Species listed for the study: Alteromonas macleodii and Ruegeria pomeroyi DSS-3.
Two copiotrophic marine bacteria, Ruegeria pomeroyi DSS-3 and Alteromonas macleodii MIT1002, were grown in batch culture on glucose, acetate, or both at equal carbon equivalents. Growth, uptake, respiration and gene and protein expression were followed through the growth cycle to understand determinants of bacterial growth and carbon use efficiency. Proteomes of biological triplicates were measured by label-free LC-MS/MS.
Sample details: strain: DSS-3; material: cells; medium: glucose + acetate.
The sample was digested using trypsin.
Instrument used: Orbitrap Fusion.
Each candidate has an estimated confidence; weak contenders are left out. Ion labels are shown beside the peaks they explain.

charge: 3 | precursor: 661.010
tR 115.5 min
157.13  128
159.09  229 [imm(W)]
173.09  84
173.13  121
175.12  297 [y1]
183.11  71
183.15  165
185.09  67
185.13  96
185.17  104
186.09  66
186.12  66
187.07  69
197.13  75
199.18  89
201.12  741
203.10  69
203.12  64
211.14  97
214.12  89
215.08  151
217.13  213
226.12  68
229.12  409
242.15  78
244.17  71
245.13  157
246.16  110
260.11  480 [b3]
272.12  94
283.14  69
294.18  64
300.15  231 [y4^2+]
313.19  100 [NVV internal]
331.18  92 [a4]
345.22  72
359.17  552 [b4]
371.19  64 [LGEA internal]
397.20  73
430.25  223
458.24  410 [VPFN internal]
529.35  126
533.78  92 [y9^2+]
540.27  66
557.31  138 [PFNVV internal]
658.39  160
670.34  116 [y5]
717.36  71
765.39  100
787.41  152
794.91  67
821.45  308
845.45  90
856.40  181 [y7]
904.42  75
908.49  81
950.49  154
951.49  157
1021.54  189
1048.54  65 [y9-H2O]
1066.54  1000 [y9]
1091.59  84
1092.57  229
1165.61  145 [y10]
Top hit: AGMVPFNVVPLGEATWHR (confidence 0.90)
Explained intensity: 40% | Bond coverage: 8 of 17 | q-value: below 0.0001 | Measured neutral mass: 1980.008 Da